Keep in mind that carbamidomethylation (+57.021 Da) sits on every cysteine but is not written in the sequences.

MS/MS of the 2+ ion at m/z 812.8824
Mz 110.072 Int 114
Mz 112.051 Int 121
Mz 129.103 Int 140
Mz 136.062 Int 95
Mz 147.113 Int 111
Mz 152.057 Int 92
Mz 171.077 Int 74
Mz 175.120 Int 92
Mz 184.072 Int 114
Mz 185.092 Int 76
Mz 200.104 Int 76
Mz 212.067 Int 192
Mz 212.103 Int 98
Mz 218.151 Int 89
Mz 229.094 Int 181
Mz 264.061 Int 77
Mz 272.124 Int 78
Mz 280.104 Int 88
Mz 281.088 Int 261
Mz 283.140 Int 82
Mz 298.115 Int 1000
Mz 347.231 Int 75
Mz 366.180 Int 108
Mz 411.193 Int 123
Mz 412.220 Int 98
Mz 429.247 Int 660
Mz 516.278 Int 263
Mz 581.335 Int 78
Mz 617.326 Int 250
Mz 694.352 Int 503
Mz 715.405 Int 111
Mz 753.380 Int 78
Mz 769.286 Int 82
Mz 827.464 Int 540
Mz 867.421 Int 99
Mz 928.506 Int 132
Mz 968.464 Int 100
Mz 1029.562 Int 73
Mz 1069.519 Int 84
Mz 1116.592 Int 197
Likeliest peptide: NNS[+79.9663]ISTTPITSPNAK
Confidence in the match: 99%
Elemental formula: C64H110N19O28P | Mass error: -0.2 ppm | Matched intensity: 64% | Bond coverage: 10 of 14 | Organism: Neurospora crassa | Precursor neutral mass: 1623.750 Da
Peak assignments:
Mz 110.072 Int 114 = unassigned
Mz 112.051 Int 121 = unassigned
Mz 129.103 Int 140 = y(1)-H2O+
Mz 136.062 Int 95 = unassigned
Mz 147.113 Int 111 = y(1)+
Mz 152.057 Int 92 = unassigned
Mz 171.077 Int 74 = unassigned
Mz 175.120 Int 92 = unassigned
Mz 184.072 Int 114 = unassigned
Mz 185.092 Int 76 = int. SP
Mz 200.104 Int 76 = unassigned
Mz 212.067 Int 192 = b(2)-NH3+
Mz 212.103 Int 98 = int. PN
Mz 218.151 Int 89 = y(2)+
Mz 229.094 Int 181 = b(2)+
Mz 264.061 Int 77 = unassigned
Mz 272.124 Int 78 = unassigned
Mz 280.104 Int 88 = unassigned
Mz 281.088 Int 261 = int. S[+79.9663]I
Mz 283.140 Int 82 = int. PNA
Mz 298.115 Int 1000 = b(3)-H3PO4+
Mz 347.231 Int 75 = unassigned
Mz 366.180 Int 108 = unassigned
Mz 411.193 Int 123 = unassigned
Mz 412.220 Int 98 = y(4)-NH3+
Mz 429.247 Int 660 = y(4)+
Mz 516.278 Int 263 = y(5)+
Mz 581.335 Int 78 = unassigned
Mz 617.326 Int 250 = y(6)+
Mz 694.352 Int 503 = unassigned
Mz 715.405 Int 111 = unassigned
Mz 753.380 Int 78 = unassigned
Mz 769.286 Int 82 = unassigned
Mz 827.464 Int 540 = y(8)+
Mz 867.421 Int 99 = unassigned
Mz 928.506 Int 132 = y(9)+
Mz 968.464 Int 100 = unassigned
Mz 1029.562 Int 73 = y(10)+
Mz 1069.519 Int 84 = unassigned
Mz 1116.592 Int 197 = y(11)+

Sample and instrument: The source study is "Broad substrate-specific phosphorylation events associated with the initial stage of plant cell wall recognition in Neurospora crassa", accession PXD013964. The specimen is from Neurospora crassa. Experimental condition: strain: FGSC 2489; genotype: wild type; medium: Vogel's salts, pre-grown on 2% sucrose; treatment: D-glucose; dose: 2 mM; time: 2 minute; extract: IMAC phosphopeptide enrichment. The enzyme used for digestion was trypsin. Source instrument: Q Exactive.